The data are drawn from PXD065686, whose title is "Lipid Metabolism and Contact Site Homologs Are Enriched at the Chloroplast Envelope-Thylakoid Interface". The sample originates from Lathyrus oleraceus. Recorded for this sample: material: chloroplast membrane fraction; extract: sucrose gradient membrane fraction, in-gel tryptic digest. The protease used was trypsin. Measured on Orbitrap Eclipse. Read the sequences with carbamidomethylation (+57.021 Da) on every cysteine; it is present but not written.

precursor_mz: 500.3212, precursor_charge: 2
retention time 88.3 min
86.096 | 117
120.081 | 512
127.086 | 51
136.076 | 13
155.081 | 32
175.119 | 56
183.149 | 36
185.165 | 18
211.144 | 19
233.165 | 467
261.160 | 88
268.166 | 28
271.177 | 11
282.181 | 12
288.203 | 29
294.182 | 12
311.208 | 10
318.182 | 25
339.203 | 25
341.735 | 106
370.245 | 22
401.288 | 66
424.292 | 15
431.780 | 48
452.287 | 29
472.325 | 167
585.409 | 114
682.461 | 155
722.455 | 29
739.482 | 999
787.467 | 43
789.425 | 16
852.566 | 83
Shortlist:
#1 FLGPLAIIR - confident, 99%
Modifications: none | Calculated monoisotopic mass: 998.6277 Da | Mass error: +0.2 ppm | Backbone bonds with an ion: 8 of 8 | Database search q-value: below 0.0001 | From protein: ADP,ATP carrier protein (KIW84_077087, A0A9D4W1I7) | Residues: 220-228 | Species: Pisum sativum | Observed mass: 998.628 Da
Peak labels: 175.119: y1 | 288.203: y2 | 401.288: y3 | 472.325: y4 | 585.409: y5 | 682.461: y6 | 341.735: y6++ | 739.482: y7 | 370.245: y7++ | 852.566: y8 | 261.160: b2 | 318.182: b3 | 271.177: y2-NH3 | 722.455: y7-NH3 | 233.165: a2 | 127.086: GP-CO internal | 155.081: GP internal | 183.149: PL-CO internal | 211.144: PL internal | 268.166: LGP internal | 282.181: PLA internal | 339.203: GPLA internal | 86.096: Imm-L/I | 120.081: Imm-F